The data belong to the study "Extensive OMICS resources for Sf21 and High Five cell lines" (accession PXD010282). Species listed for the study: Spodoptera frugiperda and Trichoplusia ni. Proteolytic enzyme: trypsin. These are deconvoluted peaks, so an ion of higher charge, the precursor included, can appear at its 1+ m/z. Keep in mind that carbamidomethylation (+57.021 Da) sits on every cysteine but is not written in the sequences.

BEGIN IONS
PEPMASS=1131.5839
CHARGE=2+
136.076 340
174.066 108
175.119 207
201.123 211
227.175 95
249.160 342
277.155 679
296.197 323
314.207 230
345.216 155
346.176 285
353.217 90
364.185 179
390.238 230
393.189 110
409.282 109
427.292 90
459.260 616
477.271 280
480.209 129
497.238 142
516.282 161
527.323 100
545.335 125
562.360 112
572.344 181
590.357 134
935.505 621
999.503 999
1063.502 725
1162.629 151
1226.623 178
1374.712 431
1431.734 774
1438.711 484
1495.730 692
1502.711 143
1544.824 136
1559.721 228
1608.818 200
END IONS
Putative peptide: YLLSLLGPDNLPANQM[Oxidation]LAM[Oxidation]R (prob. 90%)
Modifications: oxidation on M16 and oxidation on M19
Precursor mass error: -0.7 ppm
Share of listed intensity explained: 64%
Cleavages seen: 9 of 19
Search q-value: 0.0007
Observed mass: 2261.153 Da
Residues the ladder does not order: Y1-L2, P8-L11, P12-L17, A18-M19
Peak labels: y9-CH4SO (999.503), y9 (1063.502), y14-CH4SO (1495.730), b2 (277.155), b4-H2O (459.260), y13-CH4SO (1438.711), a2 (249.160), immonium Y (136.076), internal LLS-H2O (296.197), b4 (477.271), internal LLS (314.207), b3 (390.238), y14 (1559.721), y1 (175.119), y15-CH4SO (1608.818), b5-H2O (572.344), y13 (1502.711), b5 (590.357), a5 (562.360), y3 (393.189), internal LLSL (427.292)